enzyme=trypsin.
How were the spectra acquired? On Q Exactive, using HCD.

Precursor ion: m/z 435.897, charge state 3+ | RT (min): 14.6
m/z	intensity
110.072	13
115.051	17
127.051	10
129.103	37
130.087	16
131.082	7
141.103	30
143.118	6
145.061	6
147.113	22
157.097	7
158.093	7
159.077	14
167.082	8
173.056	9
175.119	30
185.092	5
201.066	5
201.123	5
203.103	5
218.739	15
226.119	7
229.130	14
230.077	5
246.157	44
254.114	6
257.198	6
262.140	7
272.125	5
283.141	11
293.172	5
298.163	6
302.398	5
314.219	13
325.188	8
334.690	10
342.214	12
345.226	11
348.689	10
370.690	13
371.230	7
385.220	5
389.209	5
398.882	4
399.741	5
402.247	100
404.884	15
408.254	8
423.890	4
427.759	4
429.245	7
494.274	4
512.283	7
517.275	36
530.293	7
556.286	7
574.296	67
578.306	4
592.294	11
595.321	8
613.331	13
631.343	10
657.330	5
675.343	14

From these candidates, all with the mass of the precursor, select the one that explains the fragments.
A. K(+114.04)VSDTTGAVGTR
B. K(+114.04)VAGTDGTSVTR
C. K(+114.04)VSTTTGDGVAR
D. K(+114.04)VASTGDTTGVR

Choose C, K(+114.04)VSTTTGDGVAR.

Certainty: 0.99
Identified fragments: internal GV-CO = 129.103, internal TG-CO = 131.082, internal GD-CO = 145.061, internal GV = 157.097, y1-NH3 = 158.093, internal TG = 159.077, internal GD = 173.056, y1 = 175.119, internal TT-H2O = 185.092, internal TT = 203.103, y2-NH3 = 229.130, internal GDG = 230.077, y2 = 246.157, internal DGV = 272.125, a2 = 314.219, b2-NH3 = 325.188, b2 = 342.214, y3 = 345.226, y4-NH3 = 385.220, y4 = 402.247, b3 = 429.245, b4-H2O = 512.283, y5 = 517.275, b4 = 530.293, y6-H2O = 556.286, y6 = 574.296, b5-H2O = 613.331, b5 = 631.343, y7-H2O = 657.330, y7 = 675.343